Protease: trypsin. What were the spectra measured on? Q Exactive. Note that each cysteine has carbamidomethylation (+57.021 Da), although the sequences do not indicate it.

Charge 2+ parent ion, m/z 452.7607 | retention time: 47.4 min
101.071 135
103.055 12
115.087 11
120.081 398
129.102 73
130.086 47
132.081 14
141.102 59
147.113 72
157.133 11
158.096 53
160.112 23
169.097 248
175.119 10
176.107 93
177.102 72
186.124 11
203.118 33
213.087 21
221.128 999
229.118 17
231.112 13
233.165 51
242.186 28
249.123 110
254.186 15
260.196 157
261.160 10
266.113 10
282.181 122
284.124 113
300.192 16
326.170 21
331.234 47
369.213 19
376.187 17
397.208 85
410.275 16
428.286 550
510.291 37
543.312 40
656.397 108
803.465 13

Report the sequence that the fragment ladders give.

The neutral mass is 903.507 Da for the 2+ precursor at m/z 452.7607.

The y-ion series, read from the C-terminus, with a start of 19.018 (water plus a proton):
y1 147.113: +128.095 = K
y2 260.196: +113.083 = L/I
y3 331.234: +71.038 = A
y4 428.286: +97.052 = P
y5 543.312: +115.026 = D
y6 656.397: +113.085 = L/I
y7 803.465: +147.068 = F
From: last y ion; to: whole peptide (MH+); difference: 101.05 = T

TFLDPALK, calculated mass 903.507 Da, is the peptide that was matched. These steps cannot tell L from I.

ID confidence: high
Ions assigned: a2 (221.13), y4 (428.29), Imm-F (120.08), int PA (169.10), y2 (260.20), int PAL (282.18), int DPA (284.12), b2 (249.12), y6 (656.40), int LDPA (397.21), y1-H2O (129.10), y1 (147.11), int PA-CO (141.10), int FL-CO (233.17), y1-NH3 (130.09), y3 (331.23), y5 (543.31), y2-H2O (242.19), int DP (213.09), int LDP (326.17), int FLD (376.19), int LD (229.12), y4-H2O (410.28), y7 (803.47), b2-H2O (231.11), int FL (261.16)